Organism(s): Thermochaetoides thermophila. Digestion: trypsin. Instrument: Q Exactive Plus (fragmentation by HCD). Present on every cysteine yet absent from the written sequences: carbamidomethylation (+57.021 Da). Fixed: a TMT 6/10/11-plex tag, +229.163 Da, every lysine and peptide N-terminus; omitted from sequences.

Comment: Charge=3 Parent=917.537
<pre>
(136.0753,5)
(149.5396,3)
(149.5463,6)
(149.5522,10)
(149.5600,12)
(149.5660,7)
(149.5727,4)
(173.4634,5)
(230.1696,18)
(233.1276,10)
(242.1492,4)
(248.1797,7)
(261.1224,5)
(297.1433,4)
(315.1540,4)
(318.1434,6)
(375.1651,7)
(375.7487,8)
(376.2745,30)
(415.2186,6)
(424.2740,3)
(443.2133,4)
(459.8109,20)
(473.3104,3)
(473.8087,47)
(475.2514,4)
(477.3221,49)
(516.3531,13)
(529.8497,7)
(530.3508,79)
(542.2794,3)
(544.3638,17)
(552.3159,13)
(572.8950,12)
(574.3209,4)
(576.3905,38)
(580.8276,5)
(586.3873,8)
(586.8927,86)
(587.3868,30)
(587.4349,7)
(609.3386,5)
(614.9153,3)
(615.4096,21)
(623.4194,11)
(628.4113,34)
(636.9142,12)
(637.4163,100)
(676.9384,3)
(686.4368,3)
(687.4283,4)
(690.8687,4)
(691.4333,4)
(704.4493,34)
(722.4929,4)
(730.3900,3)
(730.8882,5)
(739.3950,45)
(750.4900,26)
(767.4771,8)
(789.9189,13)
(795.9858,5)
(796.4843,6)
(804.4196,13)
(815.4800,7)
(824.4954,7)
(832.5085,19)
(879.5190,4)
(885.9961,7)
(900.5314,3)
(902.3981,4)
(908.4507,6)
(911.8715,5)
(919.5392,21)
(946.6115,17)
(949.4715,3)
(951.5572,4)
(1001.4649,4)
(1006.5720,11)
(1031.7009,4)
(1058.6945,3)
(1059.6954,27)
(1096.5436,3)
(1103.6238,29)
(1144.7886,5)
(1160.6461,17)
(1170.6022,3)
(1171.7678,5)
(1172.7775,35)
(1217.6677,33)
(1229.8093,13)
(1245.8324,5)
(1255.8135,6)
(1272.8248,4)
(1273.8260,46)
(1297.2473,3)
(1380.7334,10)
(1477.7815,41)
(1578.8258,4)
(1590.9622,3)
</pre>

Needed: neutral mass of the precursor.
The m/z less the proton mass (1.00728), all multiplied by 3, is 2749.589 Da.

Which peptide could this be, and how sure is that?
KYPVLLTPYGGPSSQQVTK, 0.99

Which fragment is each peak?
immonium Y 136.0753 | cleaved tag 230.1696 | internal YP-CO 233.1276 | internal YP 261.1224 | internal PYG 318.1434 | internal PYGG 375.1651 | b2^2 375.7487 | y1 376.2745 | b3^2 424.2740 | b4^2 473.8087 | internal LTPY 475.2514 | y2 477.3221 | b5^2 530.3508 | y8^2 552.3159 | y3 576.3905 | y9^2 580.8276 | b6^2 586.8927 | y10^2 609.3386 | b7-H2O^2 628.4113 | b7^2 637.4163 | b8-H2O^2 676.9384 | y4-H2O 686.4368 | y4-NH3 687.4283 | y11^2 690.8687 | y4 704.4493 | a2 722.4929 | y12-H2O^2 730.3900 | y12-NH3^2 730.8882 | y12^2 739.3950 | b2 750.4900 | b9^2 767.4771 | y13^2 789.9189 | b10^2 795.9858 | b10^2 13C 796.4843 | y5-NH3 815.4800 | b11^2 824.4954 | y5 832.5085 | p-NH3^3 911.8715 | y6 919.5392 | b4 946.6115 | y7 1006.5720 | a5 1031.7009 | b5 1059.6954 | y8 1103.6238 | a6 1144.7886 | y9 1160.6461 | b6 1172.7775 | y10 1217.6677 | a7 1245.8324 | b7-H2O 1255.8135 | b7 1273.8260 | y11 1380.7334 | y12 1477.7815 | y13 1578.8258 | b10 1590.9622

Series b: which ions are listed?
b2, b3, b4, b5, b6, b7, b9, b10 and b11.